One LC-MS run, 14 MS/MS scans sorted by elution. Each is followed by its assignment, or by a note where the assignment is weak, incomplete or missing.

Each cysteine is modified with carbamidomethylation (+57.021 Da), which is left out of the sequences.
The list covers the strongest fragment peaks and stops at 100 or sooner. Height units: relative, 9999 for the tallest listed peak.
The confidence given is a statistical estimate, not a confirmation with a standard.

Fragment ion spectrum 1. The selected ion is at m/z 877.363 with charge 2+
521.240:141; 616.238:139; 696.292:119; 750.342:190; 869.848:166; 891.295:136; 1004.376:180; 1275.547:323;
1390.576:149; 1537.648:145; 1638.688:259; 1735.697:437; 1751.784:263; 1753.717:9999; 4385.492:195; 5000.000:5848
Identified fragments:
ion	m/z
y4	521.240
y6	750.342
y10	1275.547
y11	1390.576
y12	1537.648
y13	1638.688
b5	616.238
b7	891.295
b8	1004.376
parent	1753.717
Sequence: DTFDHCDITQMNEK
How sure: probable, 90%

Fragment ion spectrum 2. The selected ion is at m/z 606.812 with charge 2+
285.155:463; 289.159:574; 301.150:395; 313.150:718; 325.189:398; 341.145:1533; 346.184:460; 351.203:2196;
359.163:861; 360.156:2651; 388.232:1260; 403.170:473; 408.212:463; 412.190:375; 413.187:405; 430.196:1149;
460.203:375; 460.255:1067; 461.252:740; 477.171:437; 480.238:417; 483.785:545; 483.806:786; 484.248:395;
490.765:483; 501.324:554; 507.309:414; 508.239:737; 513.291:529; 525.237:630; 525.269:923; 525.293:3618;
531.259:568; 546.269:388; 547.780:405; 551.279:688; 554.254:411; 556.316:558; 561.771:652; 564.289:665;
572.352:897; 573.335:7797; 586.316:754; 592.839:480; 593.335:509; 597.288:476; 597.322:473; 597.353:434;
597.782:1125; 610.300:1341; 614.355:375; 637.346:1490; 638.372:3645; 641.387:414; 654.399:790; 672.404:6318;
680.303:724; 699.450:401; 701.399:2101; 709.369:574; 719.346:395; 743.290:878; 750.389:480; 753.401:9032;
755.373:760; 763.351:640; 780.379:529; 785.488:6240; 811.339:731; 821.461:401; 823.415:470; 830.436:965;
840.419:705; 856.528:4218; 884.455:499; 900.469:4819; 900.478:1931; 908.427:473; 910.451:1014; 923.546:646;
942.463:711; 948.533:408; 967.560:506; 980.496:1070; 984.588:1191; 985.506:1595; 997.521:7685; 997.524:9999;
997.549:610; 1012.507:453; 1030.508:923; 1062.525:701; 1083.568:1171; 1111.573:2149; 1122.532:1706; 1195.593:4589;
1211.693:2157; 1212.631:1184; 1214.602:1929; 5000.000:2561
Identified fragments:
ion	m/z
y2	289.159
y3	388.232
y4	525.293
y5	638.372
y6	753.401
y7	900.469
y8	997.521
y9	1111.573
b3	313.150
y8-17	980.496
y9-17^2+	547.780
a3	285.155
int PFD	360.156
int PFDLH	610.300
int PFDLHV	709.369
Sequence: TNPFDLHVNR
How sure: secure, 99%

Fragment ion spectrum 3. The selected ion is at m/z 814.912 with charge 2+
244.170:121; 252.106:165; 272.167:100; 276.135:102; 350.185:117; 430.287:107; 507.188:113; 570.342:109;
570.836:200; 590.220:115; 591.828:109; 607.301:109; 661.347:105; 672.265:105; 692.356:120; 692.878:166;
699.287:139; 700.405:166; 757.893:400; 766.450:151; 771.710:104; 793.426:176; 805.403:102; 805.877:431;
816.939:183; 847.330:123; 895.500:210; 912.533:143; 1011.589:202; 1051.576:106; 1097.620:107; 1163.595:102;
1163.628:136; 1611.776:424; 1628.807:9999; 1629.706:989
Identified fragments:
ion	m/z
y2	272.167
y7	912.533
y8	1011.589
y9^2+	570.342
y6-17	766.450
y7-17	895.500
b6-18	699.287
parent	1628.807
Sequence: EMNDQVELELRPR
How sure: probable, 90%

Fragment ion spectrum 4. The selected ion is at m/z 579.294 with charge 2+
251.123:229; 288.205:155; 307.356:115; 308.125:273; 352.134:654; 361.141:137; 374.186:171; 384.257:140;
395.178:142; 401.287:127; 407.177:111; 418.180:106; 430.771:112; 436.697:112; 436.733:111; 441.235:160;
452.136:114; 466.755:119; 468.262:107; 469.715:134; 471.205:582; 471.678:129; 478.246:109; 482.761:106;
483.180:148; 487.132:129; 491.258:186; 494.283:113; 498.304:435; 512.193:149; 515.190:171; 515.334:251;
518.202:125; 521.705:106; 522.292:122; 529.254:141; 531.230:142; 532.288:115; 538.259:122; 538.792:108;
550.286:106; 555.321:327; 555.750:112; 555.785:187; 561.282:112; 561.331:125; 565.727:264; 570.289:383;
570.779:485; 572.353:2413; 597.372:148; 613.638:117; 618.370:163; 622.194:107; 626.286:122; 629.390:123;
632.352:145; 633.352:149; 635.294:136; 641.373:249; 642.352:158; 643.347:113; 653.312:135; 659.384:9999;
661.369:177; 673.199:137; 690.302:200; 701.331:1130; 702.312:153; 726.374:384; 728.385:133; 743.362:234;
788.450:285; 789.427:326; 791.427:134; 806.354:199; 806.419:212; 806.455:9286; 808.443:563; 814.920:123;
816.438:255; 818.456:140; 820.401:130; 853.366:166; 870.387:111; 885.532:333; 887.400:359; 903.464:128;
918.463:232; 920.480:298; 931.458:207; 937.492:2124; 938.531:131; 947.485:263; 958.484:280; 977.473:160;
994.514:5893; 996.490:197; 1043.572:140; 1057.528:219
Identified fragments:
ion	m/z
y2	288.205
y3	401.287
y4	515.334
y5	572.353
y6	659.384
y7	806.455
y8	937.492
y9	994.514
b3	352.134
b8	870.387
y3-17	384.257
y4-17	498.304
y5-17	555.321
y6-18	641.373
y6-17	642.352
y7-18	788.450
y7-17	789.427
y8-17	920.480
y9-17	977.473
b8-17	853.366
parent-18^2+	570.289
parent-17^2+	570.779
Sequence: YGMFSGNLIR
How sure: secure, 99%

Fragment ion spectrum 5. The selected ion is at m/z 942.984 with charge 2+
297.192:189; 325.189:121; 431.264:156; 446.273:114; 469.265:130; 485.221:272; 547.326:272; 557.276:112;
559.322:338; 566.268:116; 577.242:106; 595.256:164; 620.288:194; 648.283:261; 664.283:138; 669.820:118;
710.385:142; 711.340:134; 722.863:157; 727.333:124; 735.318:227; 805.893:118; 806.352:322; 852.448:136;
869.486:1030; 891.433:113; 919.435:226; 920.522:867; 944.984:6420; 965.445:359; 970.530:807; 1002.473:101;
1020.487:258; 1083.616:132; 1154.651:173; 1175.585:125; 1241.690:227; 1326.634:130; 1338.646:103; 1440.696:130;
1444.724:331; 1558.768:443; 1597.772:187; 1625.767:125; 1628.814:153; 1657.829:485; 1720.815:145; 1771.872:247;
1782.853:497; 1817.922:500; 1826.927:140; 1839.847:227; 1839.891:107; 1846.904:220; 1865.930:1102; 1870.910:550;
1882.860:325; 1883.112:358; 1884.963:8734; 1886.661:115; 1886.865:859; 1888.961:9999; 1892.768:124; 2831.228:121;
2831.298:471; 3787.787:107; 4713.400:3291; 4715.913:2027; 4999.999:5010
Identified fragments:
ion	m/z
y3	446.273
y4	547.326
y5	710.385
y7	920.522
y12	1444.724
y12^2+	722.863
y13	1558.768
y14	1657.829
y15	1771.872
b7	727.333
b9	965.445
b11	1175.585
b12	1338.646
b12^2+	669.820
b14	1625.767
b13-18^2+	711.340
b15-18	1720.815
a14	1597.772
parent	1884.963
Sequence: INVNGNDTHPIYTWLK
How sure: probable, 90%

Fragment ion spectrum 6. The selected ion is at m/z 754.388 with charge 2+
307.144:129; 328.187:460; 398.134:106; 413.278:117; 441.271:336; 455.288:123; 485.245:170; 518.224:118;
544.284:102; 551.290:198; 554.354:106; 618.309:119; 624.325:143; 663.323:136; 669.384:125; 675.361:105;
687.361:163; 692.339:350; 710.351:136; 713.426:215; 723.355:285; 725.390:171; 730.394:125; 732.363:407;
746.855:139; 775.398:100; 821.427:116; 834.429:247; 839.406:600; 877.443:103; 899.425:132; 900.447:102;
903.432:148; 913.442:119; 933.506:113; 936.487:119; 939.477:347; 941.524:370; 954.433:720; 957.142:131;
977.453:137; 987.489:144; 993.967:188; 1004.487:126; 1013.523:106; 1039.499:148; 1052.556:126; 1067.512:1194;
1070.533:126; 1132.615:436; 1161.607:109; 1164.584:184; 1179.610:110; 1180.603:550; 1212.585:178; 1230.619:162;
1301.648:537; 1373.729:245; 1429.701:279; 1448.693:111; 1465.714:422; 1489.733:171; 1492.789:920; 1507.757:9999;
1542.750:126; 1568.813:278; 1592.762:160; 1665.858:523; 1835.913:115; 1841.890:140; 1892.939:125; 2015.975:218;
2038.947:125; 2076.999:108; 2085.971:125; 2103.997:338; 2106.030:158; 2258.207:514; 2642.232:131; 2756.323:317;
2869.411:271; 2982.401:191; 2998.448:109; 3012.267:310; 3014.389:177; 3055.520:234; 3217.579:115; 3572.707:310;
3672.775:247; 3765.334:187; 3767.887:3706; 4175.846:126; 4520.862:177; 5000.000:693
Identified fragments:
ion	m/z
y2	307.144
y6	692.339
y7	839.406
y8	954.433
y9	1067.512
y10	1180.603
b3	328.187
b4	441.271
b5	554.354
b6	669.384
b9-18	1013.523
a4	413.278
Sequence: VDIIIDFNTGLCK
How sure: probable, 90%

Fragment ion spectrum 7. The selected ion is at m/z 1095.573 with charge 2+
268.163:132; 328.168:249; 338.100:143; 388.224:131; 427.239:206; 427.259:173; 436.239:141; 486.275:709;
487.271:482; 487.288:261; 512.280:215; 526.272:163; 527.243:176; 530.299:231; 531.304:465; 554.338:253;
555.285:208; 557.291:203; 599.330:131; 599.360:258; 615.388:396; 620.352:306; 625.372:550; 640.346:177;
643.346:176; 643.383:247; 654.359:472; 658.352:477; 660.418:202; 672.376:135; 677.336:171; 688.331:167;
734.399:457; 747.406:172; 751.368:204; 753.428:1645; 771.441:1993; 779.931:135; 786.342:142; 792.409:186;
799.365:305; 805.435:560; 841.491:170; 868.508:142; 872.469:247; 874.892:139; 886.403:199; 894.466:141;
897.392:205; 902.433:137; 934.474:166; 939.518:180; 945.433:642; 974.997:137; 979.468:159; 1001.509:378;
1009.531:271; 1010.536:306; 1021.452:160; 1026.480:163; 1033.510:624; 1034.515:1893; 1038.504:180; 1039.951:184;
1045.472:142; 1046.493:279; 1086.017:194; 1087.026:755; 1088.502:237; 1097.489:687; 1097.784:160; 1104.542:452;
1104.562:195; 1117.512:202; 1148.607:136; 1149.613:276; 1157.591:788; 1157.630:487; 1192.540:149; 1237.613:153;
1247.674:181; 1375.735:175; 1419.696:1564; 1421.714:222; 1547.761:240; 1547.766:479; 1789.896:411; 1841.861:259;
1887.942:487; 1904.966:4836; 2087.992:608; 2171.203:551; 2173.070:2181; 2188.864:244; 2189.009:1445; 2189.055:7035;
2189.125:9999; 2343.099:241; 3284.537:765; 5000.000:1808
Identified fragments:
ion	m/z
y6	751.368
y9	1033.510
y10	1104.542
y13	1419.696
y14	1547.761
y17	1904.966
y18^2+	1009.531
b5	530.299
b6	643.383
b7	771.441
b8	868.508
b9	939.518
b11	1157.630
y16-18	1789.896
y17-17	1887.942
b3-18	268.163
b5-18	512.280
b6-18	625.372
b7-18	753.428
a6	615.388
int PFLQ	486.275
int PFLQPA	654.359
Sequence: ATIPFLQPAFAPNASTQYPR
How sure: secure, 98%

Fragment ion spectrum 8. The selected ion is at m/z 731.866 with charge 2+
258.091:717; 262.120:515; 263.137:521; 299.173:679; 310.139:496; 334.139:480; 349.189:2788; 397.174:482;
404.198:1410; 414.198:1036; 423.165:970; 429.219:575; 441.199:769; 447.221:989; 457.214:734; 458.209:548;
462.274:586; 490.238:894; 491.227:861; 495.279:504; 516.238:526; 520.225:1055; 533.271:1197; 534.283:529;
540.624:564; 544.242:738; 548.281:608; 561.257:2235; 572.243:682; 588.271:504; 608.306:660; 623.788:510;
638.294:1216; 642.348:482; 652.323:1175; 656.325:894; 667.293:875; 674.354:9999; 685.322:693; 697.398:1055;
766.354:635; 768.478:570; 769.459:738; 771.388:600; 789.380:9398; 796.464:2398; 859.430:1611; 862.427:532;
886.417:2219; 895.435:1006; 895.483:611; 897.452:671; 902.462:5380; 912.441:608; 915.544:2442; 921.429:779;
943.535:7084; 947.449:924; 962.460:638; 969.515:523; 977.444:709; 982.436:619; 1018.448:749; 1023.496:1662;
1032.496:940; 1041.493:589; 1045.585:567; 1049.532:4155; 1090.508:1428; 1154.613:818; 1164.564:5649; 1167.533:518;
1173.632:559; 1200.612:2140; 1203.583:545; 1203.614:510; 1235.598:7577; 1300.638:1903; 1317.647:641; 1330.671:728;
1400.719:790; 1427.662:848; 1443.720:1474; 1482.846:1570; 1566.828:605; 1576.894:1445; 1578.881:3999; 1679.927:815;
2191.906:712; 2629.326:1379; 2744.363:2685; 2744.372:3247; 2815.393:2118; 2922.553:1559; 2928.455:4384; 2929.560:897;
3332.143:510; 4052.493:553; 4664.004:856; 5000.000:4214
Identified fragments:
ion	m/z
y3	349.189
y4	462.274
y8	902.462
y9	1049.532
y10	1164.564
y11	1235.598
b3	299.173
b4	414.198
b5	561.257
b6	674.354
b7	789.380
b8	886.417
y9-17	1032.496
y12-18	1330.671
b4-17	397.174
b5-17	544.242
a5	533.271
int ADF	334.139
int IDPD	441.199
int IADF	447.221
int PDIM	457.214
Sequence: NIADFIDPDIMAK
How sure: secure, 99%
Likely co-fragmented peptide: YPLGFTFSFPCK (2+), giving y3 404.198, y5 638.294, y9 1090.508, y10 1203.583, y11 1300.638

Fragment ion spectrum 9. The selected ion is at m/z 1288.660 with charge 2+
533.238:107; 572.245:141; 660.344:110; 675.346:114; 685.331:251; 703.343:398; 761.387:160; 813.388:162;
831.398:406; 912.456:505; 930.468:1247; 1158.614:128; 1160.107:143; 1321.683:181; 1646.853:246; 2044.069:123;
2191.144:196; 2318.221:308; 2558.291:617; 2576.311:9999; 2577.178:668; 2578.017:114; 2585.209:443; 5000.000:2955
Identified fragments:
ion	m/z
y6	660.344
y7	761.387
y12	1158.614
y13	1321.683
y16	1646.853
y20	2044.069
y21	2191.144
y23^2+	1160.107
b5	533.238
b7	703.343
b8	831.398
b9	930.468
b6-18	572.245
b7-18	685.331
b8-18	813.388
b9-18	912.456
a7	675.346
parent	2576.311
Sequence: EQGAFGIQVPVEYGGLGLTNTQAAR
How sure: probable, 90%

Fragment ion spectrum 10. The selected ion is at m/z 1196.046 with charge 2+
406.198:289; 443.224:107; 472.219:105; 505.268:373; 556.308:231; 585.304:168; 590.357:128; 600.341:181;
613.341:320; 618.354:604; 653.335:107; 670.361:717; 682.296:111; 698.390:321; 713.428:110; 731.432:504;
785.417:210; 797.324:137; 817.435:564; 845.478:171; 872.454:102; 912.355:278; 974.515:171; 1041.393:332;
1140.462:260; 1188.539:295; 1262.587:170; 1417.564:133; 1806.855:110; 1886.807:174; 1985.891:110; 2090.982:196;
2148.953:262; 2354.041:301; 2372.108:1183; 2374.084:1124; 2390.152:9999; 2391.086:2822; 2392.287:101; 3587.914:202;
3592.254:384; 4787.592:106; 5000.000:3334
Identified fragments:
ion	m/z
y5	682.296
y6	797.324
y7	912.355
y8	1041.393
y9	1140.462
y11	1417.564
y15	1886.807
y16	1985.891
y17	2148.953
b3	406.198
b4	505.268
b5	618.354
b6	731.432
b7	845.478
b8	974.515
b5-18	600.341
b6-18	713.428
a5	590.357
parent	2391.086
Sequence: ELYVLLNENYVEDDDNMFR
How sure: secure, 99%
Likely co-fragmented peptide: WIDGILSSQQSDGWFGPNNLR (2+), giving b4 472.219, b5 585.304, y5 613.341, y6 670.361, b6 698.390, b7 785.417, y7 817.435, b8 872.454, y11 1262.587, y19 2090.982

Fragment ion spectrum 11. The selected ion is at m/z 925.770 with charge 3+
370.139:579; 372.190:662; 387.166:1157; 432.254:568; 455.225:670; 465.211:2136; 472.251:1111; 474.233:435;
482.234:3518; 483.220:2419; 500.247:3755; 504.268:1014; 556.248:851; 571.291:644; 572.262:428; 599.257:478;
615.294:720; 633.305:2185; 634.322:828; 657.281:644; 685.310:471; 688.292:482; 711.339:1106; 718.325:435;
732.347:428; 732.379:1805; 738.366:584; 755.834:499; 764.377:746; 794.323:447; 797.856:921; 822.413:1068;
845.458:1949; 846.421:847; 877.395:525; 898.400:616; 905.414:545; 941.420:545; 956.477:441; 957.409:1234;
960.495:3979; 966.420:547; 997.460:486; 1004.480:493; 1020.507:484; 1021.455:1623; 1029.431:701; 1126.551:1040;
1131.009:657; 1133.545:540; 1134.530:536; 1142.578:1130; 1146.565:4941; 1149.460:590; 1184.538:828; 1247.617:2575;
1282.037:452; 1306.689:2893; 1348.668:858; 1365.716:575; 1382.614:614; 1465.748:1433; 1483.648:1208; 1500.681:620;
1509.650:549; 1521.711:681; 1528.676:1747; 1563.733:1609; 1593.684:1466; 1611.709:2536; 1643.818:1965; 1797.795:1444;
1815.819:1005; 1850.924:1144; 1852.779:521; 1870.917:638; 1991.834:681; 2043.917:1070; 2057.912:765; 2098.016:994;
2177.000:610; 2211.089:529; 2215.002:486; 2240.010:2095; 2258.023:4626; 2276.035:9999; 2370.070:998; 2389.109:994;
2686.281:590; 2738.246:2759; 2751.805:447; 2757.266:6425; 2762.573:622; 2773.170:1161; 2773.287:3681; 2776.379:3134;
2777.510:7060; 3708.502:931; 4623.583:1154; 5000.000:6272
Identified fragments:
ion	m/z
y4	504.268
y5	633.305
y6	732.379
y7	845.458
y8	960.495
y9	1146.565
y10	1247.617
y11	1348.668
y16^2+	997.460
y19	2276.035
y20	2389.109
b5	387.166
b6	500.247
b8	711.339
b12	1184.538
b15	1528.676
b17	1815.819
b19	2043.917
y5-18	615.294
y19-18	2258.023
b5-17	370.139
b6-18	482.234
b6-17	483.220
b9-18	764.377
b16-18	1611.709
b17-18	1797.795
a6	472.251
a15	1500.681
int GNSL	372.190
Sequence: GAGNSLPNACLEENTTWDLVEDLEK
How sure: secure, 99%

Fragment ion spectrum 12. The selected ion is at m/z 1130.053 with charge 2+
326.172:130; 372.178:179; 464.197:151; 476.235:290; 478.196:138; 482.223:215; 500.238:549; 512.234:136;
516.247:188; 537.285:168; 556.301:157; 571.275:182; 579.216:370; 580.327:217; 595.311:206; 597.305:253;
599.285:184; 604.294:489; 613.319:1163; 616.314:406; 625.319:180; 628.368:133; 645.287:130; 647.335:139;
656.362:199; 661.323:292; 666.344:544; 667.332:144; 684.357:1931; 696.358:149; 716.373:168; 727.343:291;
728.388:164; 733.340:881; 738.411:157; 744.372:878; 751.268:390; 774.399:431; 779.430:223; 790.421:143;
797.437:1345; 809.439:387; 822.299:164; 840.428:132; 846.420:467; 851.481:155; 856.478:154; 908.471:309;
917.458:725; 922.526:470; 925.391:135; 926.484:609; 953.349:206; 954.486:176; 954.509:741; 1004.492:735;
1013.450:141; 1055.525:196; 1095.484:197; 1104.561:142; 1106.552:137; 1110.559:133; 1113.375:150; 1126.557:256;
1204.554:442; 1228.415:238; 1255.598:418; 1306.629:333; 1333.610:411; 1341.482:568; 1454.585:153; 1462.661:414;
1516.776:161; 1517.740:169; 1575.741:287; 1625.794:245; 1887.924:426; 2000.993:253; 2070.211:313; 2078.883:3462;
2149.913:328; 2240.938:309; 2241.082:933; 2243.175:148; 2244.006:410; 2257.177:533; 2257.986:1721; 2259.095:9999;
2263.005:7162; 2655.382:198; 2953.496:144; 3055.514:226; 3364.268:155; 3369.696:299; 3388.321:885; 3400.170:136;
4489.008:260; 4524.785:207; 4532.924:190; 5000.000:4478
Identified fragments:
ion	m/z
y4	476.235
y5	604.294
y6	733.340
y7	846.420
y8	917.458
y9	1004.492
y11	1204.554
y12	1333.610
y13	1462.661
y14	1575.741
y17	1887.924
y18	2000.993
b3	372.178
b4	500.238
b5	613.319
b6	684.357
b7	797.437
b8	926.484
b9	1055.525
b10	1126.557
b11	1255.598
b4-18	482.223
b5-18	595.311
b6-18	666.344
b6-17	667.332
b7-18	779.430
b8-18	908.471
a6	656.362
parent	2259.095
Sequence: EEIQLALEEAESALEQEEAK
How sure: secure, 99%
Likely co-fragmented peptide: LMSANVQPIPIGLECFIDDK (2+), giving b6 616.314, b7 744.372, b9 954.509, y11 1306.629, y13 1516.776

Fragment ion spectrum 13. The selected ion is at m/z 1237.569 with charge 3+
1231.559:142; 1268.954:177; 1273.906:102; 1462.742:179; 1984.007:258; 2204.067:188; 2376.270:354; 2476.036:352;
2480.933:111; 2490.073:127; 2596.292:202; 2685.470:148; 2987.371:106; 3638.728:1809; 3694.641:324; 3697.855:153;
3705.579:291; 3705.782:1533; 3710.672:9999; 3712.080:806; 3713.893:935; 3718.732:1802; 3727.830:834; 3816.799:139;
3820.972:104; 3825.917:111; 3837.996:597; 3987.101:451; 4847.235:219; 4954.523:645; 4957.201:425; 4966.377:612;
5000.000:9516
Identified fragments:
ion	m/z
y18	1984.007
y20	2204.067
parent-18^3+	1231.559
parent	3710.672
Sequence: FGIYEDYGTETCAGYPGVLGHLEQDAQTFASWK
How sure: uncertain, 60%

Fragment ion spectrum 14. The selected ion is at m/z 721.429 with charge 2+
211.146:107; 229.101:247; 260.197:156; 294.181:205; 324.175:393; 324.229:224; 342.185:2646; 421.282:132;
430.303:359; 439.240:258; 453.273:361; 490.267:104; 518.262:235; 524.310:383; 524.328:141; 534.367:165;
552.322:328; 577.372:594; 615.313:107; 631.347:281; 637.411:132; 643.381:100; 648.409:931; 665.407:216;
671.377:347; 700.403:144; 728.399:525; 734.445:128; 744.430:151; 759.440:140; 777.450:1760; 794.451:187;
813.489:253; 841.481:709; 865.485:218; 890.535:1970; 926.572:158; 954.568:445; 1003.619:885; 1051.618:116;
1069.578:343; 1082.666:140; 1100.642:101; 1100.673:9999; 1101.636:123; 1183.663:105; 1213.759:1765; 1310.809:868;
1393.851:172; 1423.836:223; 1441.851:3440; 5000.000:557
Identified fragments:
ion	m/z
y2	260.197
y4	430.303
y5	577.372
y6	648.409
y7	777.450
y8	890.535
y9	1003.619
y10	1100.673
y11	1213.759
y12	1310.809
b2	229.101
b3	342.185
b4	439.240
b5	552.322
b6	665.407
b7	794.451
b8	865.485
b10	1069.578
y7-18	759.440
y10-18	1082.666
b3-18	324.175
a5	524.328
a6	637.411
parent	1441.851
int PL	211.146
int LPL	324.229
int PLPL	421.282
int PLIE	453.273
int PLIEA	524.310
int PLPLI	534.367
int PLIEAF	671.377
Sequence: MPLPLIEAFGLLK
How sure: secure, 99%

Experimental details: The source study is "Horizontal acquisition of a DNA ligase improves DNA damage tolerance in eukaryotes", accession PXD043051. The analysed material came from Adineta vaga. Sample details: material: whole animal soluble protein extract. Enzyme used for proteolysis: trypsin. MS instrument: timsTOF Pro.